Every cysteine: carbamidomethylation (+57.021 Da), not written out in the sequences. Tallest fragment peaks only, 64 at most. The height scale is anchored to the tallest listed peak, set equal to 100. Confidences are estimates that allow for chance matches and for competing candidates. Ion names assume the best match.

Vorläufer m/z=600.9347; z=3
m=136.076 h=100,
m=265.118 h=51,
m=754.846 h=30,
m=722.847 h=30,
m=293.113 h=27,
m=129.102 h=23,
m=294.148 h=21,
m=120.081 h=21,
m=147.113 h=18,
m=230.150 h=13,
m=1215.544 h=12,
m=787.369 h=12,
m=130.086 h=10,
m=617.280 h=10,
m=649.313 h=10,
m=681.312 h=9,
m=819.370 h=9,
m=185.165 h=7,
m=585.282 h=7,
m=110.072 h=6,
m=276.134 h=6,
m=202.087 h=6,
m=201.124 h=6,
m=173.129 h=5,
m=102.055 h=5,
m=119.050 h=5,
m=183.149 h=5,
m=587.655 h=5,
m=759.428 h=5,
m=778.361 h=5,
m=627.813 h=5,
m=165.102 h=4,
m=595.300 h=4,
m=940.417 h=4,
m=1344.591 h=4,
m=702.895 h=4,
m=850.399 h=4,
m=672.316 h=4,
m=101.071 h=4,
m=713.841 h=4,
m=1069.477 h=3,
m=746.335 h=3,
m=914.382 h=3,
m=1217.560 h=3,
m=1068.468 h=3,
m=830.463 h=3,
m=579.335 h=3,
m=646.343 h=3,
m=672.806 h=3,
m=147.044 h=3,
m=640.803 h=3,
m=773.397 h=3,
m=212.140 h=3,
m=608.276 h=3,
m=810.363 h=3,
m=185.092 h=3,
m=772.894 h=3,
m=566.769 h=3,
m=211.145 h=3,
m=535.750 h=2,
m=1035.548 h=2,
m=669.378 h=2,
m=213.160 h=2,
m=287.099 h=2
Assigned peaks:
- 147.113: y1
- 294.148: y2
- 535.750: y9^2
- 617.280: y10^2
- 681.312: y11^2
- 754.846: y12^2
- 819.370: y13^2
- 293.113: b2
- 129.102: y1-H2O
- 130.086: y1-NH3
- 230.150: y2-CH4SO
- 850.399: y8-CH4SO
- 1215.544: y10-H2O
- 585.282: y10-CH4SO^2
- 608.276: y10-H2O^2
- 1344.591: y11-NH3
- 649.313: y11-CH4SO^2
- 722.847: y12-CH4SO^2
- 746.335: y12-NH3^2
- 787.369: y13-CH4SO^2
- 810.363: y13-H2O^2
- 265.118: a2
- 185.092: internal PS
- 276.134: internal FQ
- 595.300: internal FQYR
- 101.071: Q immonium
- 102.055: E immonium
- 120.081: F immonium
- 136.076: Y immonium
Best hit: YEFQYRPSFSSDM[+15.9949]K [0.99]
Elemental formula: C81H113N19O26S; Neutral mass: 1799.782 Da

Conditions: The sample under study is from Homo sapiens. Recorded for this sample: method: Q Exactive, LC-MS/MS. Fragmented using HCD.